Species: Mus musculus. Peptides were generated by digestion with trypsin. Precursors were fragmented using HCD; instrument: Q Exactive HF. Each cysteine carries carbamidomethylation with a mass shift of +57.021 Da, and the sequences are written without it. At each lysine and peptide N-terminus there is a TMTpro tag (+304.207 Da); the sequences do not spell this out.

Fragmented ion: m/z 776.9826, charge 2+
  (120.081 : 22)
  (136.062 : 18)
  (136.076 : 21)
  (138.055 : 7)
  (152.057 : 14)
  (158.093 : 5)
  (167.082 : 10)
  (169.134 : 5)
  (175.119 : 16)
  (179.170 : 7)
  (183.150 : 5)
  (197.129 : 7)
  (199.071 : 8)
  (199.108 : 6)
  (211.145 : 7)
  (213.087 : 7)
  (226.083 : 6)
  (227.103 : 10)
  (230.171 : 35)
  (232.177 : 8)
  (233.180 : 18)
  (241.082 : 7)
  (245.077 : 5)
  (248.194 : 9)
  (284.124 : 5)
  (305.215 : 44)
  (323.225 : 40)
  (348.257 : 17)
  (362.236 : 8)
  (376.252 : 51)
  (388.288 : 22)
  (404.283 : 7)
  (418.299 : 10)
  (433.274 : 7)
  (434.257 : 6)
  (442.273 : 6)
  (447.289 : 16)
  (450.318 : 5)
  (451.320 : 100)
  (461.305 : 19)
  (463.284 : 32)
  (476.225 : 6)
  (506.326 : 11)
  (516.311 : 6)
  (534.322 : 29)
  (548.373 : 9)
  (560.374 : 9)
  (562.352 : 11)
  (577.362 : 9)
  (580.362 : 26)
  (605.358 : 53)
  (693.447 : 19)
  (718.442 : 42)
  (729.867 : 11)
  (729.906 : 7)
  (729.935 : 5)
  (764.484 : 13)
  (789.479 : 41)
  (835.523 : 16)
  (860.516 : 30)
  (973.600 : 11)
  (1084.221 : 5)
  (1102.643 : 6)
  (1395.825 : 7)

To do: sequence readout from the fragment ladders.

The precursor's neutral mass is 1551.951 Da, given m/z 776.9826 and charge 2+.

y series, C-terminal residue first, counted from water plus a proton (19.018):
y1 451.320: +432.302 = K(+304.21)
y2 580.362: +129.042 = E
y3 693.447: +113.085 = L/I
y4 764.484: +71.037 = A
y5 835.523: +71.039 = A
Delta (MH+ - last y): 717.43 = an unassigned stretch

b-ion ladder, read starting at the N-terminus, from a single proton (1.007):
b1 376.252: +375.245 = A with the terminal +304.21
b2 463.284: +87.032 = S
b3 534.322: +71.038 = A
b4 605.358: +71.036 = A
b5 718.442: +113.084 = L/I
b6 789.479: +71.037 = A
b7 860.516: +71.037 = A
b8 973.600: +113.084 = L/I
b9 1102.643: +129.043 = E
MH+ minus water minus the last b ion: 432.30 = K(+304.21)

The peptide comes out as ASAALAALEK, calculated mass 1551.948 Da. Telling L from I takes more than these masses.

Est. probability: 99%
Assignments:
305.215	intact tag
348.257	a1
376.252	b1
451.320	y1
463.284	b2
506.326	a3
516.311	b3-H2O
534.322	b3
562.352	y2-H2O
577.362	a4
580.362	y2
605.358	b4
693.447	y3
718.442	b5
764.484	y4
789.479	b6
835.523	y5
860.516	b7
973.600	b8
1102.643	b9